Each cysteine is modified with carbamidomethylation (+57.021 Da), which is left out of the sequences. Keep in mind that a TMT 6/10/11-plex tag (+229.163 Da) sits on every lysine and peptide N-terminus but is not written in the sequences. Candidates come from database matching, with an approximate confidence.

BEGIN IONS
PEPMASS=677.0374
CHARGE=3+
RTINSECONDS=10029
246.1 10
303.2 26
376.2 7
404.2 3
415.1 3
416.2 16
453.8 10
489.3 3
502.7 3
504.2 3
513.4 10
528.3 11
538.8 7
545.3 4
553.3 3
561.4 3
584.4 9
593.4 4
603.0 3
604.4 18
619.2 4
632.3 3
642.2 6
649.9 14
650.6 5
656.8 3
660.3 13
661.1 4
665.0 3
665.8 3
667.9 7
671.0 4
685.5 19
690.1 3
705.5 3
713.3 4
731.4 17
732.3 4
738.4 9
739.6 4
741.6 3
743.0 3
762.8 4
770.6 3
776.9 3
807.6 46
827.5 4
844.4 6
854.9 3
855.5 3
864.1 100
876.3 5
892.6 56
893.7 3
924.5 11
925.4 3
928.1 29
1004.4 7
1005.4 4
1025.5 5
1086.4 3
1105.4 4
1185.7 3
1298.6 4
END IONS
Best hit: GQLPISVTCIADEIGAR [almost certain]
Modified residues: only the fixed ones; Chemical formula: C84[13C]4H150N23[15N]O28S; Calculated mass: 2028.0877 Da; Precursor mass error: +1.3 ppm; Bonds covered: 13 of 16; Protein: C-type lectin domain family 14 member A (CLEC14A, Q86T13); Taxon: Homo sapiens; Measured neutral mass: 2028.090 Da
Fragment annotation: 246.1 = y2, 303.2 = y3, 416.2 = y4, 502.7 = y9^2+, 513.4 = b8^2+, 528.3 = b3, 545.3 = y5, 553.3 = y10^2+, 584.4 = b9-18^2+, 593.4 = b9^2+, 603.0 = y11^2+, 642.2 = y6-18, 649.9 = b10^2+, 660.3 = y6, 661.1 = y6 isotope, 685.5 = b11^2+, 713.3 = y7-18, 731.4 = y7, 732.3 = y7 isotope, 738.4 = b5, 807.6 = b13^2+, 844.4 = y8, 854.9 = b14-18^2+, 864.1 = b14^2+, 892.6 = b15^2+, 924.5 = b7, 925.4 = b7 isotope, 928.1 = b16^2+, 1004.4 = y9, 1005.4 = y9 isotope, 1025.5 = b8, 1105.4 = y10, 1185.7 = b9

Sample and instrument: Organism: Homo sapiens. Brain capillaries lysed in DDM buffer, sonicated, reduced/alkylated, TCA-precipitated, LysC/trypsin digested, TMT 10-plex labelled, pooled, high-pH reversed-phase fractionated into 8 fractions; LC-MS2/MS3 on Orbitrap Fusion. The sample was digested using trypsin. Spectra were acquired by CID fragmentation; the instrument was Orbitrap Fusion. Expect fragment mass errors of up to 0.5 m/z.